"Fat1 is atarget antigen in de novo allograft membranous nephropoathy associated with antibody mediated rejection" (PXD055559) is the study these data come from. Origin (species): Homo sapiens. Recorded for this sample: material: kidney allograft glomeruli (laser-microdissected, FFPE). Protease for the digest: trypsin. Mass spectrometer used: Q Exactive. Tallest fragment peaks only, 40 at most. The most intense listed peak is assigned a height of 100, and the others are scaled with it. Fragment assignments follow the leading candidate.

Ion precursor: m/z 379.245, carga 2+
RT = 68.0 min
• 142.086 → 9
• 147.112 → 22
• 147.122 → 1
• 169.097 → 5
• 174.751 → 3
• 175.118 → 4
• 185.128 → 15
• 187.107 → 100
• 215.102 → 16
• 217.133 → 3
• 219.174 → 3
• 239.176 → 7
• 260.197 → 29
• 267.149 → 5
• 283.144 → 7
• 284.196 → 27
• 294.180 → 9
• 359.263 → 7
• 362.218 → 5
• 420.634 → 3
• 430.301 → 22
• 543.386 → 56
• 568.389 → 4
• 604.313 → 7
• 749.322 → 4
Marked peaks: {"147.11": "y1", "185.13": "int LA", "187.11": "a2", "215.10": "b2", "260.20": "y2", "284.20": "int VLA", "359.26": "y3", "430.30": "y4", "543.39": "y5"}
Potential peptides:
#1 DVLAVIK	confident, 98%
PTMs: none
Formula: C35H64N8O10
Theoretical neutral mass: 756.4745 Da
Taxon: Homo sapiens
Precursor neutral mass: 756.475 Da
Order not fixed by the main ion series: D1-V2